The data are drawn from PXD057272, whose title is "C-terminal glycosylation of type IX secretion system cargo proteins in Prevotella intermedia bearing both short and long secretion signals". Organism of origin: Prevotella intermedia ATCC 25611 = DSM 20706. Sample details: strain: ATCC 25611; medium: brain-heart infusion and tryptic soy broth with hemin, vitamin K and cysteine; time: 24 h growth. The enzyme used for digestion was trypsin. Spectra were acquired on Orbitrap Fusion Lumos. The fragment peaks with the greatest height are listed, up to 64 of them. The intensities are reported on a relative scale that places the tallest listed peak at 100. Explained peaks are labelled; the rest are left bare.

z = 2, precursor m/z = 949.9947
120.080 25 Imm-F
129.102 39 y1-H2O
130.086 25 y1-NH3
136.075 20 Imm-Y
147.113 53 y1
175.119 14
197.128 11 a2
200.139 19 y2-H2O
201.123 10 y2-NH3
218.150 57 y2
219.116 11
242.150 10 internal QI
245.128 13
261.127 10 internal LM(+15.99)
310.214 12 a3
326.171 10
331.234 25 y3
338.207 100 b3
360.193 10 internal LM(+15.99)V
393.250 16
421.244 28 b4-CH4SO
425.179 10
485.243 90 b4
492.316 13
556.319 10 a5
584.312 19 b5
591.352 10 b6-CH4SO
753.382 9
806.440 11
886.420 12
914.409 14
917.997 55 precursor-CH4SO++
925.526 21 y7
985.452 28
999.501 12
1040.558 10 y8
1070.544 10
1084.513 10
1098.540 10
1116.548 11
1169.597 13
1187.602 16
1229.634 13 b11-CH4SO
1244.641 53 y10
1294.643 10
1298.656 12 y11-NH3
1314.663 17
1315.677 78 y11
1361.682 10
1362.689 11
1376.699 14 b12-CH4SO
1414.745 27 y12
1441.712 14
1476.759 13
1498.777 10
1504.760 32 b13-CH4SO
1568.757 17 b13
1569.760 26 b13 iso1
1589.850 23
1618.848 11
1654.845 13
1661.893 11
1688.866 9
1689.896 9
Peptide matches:
- (-17.03)-QLLM(+15.99)VAGFDRYFQIAK (0.99)
Theoretical neutral mass: 1897.9760 Da | Precursor mass error: -0.6 ppm | Observed mass: 1897.975 Da | Order taken from the database: Q1-L3, G7-F8, R10-Q13